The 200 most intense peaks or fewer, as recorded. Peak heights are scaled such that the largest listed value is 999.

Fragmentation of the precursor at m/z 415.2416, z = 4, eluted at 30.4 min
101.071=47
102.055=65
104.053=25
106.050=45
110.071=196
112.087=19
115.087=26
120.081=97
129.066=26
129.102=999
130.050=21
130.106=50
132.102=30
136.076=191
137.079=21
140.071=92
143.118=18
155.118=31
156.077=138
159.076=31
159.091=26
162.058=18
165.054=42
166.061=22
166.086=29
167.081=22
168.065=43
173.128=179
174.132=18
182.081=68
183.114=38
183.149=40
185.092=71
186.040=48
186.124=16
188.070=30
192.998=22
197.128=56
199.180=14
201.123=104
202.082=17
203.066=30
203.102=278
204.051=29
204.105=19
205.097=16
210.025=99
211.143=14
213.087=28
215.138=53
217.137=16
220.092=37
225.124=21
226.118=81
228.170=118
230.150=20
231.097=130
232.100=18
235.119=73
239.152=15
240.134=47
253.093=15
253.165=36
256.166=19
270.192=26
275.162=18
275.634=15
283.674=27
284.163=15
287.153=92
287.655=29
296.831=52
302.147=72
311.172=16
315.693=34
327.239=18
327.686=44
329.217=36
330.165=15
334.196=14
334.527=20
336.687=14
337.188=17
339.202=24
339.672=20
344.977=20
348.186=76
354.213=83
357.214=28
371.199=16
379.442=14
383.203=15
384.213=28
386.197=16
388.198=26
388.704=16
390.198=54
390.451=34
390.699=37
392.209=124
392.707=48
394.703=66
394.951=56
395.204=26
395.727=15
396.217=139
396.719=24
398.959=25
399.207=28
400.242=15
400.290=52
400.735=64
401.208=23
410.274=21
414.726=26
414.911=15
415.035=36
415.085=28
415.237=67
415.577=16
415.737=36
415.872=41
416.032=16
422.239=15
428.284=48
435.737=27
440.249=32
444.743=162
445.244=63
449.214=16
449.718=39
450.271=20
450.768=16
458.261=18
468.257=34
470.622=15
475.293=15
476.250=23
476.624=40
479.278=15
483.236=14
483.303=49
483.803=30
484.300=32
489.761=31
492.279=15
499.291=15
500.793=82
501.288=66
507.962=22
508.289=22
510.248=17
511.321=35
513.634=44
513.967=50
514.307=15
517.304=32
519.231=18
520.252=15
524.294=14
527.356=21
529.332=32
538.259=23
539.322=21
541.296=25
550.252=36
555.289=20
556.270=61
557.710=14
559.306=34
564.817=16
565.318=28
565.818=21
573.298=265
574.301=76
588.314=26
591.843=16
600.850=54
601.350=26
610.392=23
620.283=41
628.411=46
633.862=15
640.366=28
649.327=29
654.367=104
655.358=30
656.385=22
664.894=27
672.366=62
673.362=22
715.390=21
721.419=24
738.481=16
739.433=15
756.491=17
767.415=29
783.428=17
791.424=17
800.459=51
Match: TEVKTVTVKVPQKNS
Probability: 0.99
Elemental formula: C72H128N20O24
Error: -2.3 ppm
Matched intensity: 26%
Cleavages seen: 13 of 14
Measured neutral mass: 1656.937 Da
Ion assignments: 101.071 is imm(Q), 102.055 is imm(E), 106.050 is y1, 166.086 is y3-NH3++, 202.082 is y2-H2O, 203.066 is y2-NH3, 203.102 is a2, 204.105 is a2 isotope, 213.087 is b2-H2O, 220.092 is y2, 231.097 is b2, 232.100 is b2 isotope, 287.153 is y5++, 287.655 is y5++ isotope, 327.239 is int VKV, 327.686 is y6-H2O++, 329.217 is int VKT, 330.165 is b3, 334.196 is y9+++, 336.687 is y6++, 339.202 is int EVK-H2O, 348.186 is y3, 354.213 is int PQK, 357.214 is int EVK, 400.735 is y7++, 428.284 is int VKTV, 440.249 is b4-H2O, 450.271 is y8++, 450.768 is y8++ isotope, 458.261 is b4, 468.257 is int PQKN, 476.250 is y4, 476.624 is y13+++, 492.279 is y9-NH3++, 500.793 is y9++, 541.296 is b5-H2O, 555.289 is y5-H2O, 556.270 is y5-NH3, 559.306 is b5, 573.298 is y5, 574.301 is y5 isotope, 591.843 is y11-H2O++, 600.850 is y11++, 601.350 is y11++ isotope, 640.366 is b6-H2O, 656.385 is y12-NH3++, 664.894 is y12++, 672.366 is y6, 783.428 is y7-NH3, 800.459 is y7

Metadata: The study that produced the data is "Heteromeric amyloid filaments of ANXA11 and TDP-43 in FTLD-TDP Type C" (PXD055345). The sample is from Homo sapiens. Conditions of this sample: material: prefrontal cortex, sarkosyl-insoluble filament extract; clinical group: FTLD-TDP type C; extract: sarkosyl-insoluble, chymotrypsin digest; fraction: 3. Cleaved with chymotrypsin. Precursors were fragmented using HCD; instrument: Q Exactive Plus.